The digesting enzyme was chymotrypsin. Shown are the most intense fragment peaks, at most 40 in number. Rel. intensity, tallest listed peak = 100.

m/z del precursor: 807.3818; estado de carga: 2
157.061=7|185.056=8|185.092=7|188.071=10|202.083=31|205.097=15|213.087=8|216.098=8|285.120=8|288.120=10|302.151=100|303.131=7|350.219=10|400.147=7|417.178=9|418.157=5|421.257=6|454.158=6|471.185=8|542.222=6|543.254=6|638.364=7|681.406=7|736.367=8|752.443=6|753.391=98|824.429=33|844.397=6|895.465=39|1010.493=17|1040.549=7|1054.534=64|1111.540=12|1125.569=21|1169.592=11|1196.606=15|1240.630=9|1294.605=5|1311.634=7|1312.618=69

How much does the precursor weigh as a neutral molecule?
1612.749 Da. Working: subtract the proton mass 1.00728 from the m/z, then multiply by 2.

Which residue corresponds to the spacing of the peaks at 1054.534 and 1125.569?
The interval measures 71.035 and matches alanine (A), residue mass 71.037.

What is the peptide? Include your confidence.
SNTDAAPIRAAEDPW
How sure: 99%

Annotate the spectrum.
205.097 y1 | 302.151 y2 | 417.178 y3 | 844.397 y7 | 1054.534 y9 | 1125.569 y10 | 1196.606 y11 | 1311.634 y12 | 202.083 b2 | 303.131 b3 | 418.157 b4 | 1312.618 b13 | 185.056 b2-NH3 | 285.120 b3-H2O | 400.147 b4-H2O | 471.185 b5-H2O | 542.222 b6-H2O | 1294.605 b13-H2O | 185.092 int(DP-CO) | 213.087 int(DP) | 216.098 int(NT) | 288.120 int(TDA) | 638.364 int(PIRAAE)

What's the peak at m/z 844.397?
Peak at m/z 844.397, assigned y7: the last 7 residues (RAAEDPW), charge 1+.

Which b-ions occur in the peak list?
b2, b3, b4 and b13.